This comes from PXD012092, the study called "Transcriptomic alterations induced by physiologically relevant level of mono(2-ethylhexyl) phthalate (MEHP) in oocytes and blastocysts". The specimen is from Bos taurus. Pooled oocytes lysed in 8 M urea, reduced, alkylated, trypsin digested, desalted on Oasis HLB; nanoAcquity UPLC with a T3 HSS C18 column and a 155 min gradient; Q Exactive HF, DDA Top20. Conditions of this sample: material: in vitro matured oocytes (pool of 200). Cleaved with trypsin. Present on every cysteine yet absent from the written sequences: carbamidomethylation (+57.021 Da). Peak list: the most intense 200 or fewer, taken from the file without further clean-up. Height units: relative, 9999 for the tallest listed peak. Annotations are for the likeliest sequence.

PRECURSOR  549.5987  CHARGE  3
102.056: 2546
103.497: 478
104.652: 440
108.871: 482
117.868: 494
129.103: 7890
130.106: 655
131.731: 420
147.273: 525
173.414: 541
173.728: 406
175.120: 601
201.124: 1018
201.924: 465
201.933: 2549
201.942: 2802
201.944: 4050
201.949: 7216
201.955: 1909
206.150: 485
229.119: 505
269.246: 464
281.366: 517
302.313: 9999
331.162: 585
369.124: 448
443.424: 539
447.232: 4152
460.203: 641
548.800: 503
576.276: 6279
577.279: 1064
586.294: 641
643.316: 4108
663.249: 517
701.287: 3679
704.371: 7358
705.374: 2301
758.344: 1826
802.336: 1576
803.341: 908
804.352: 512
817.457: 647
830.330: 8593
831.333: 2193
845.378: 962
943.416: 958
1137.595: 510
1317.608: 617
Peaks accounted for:
ion	m/z
y1 +R	175.120
y4 +SNA	447.232
y5 +E	576.276
y6 +K	704.371
y7 +I	817.457
b6	701.287
b7 +E	830.330
b8 +I	943.416
a7	802.336
imm E	102.056
y5 13C	577.279
y6 13C	705.374
a7 13C	803.341
b7 13C	831.333
Candidate peptides:
  RDEEGNEIKESNAR [high]
Formula: C64H107N23O28 | Error: +5.3 ppm | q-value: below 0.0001 | Organism: Bos taurus | Measured neutral mass: 1645.774 Da | Stretches of unproven order: R1-N6, S11-A13